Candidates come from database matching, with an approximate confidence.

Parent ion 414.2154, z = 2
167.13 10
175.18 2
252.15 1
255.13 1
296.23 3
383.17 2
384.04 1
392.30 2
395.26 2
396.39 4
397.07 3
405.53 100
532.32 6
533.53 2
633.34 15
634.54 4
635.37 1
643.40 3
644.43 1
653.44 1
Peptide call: [Carbamidomethyl]-HTNATAR
Match probability: 55%
Competing matches: H[Carbamidomethyl]TNATAR (30%)
Positional isomers that this scan does not fully resolve.
Source protein: Actin-related protein 2/3 complex subunit 2 (Arpc2, Q9CVB6) | Location: 231-237 | Taxon: Mus musculus
Fragment matches, taking the likeliest candidate:
ion	m/z
a_1	167.13
y_1	175.18
b_2	296.23
p-H2O++	405.53
y_5	532.32
y_6	633.34

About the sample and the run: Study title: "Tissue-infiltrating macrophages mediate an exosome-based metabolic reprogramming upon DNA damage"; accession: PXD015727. Taxonomy: Mus musculus. Experimental condition: run type: fraction series; material: bone marrow-derived macrophage conditioned medium; medium: serum-free medium; time: 24 hours culture; extract: SDS-PAGE gel slices, in-gel trypsin digest. The sample was digested using trypsin. Instrument used: LTQ Orbitrap. The fragment scans are low resolution (about ±0.5 m/z).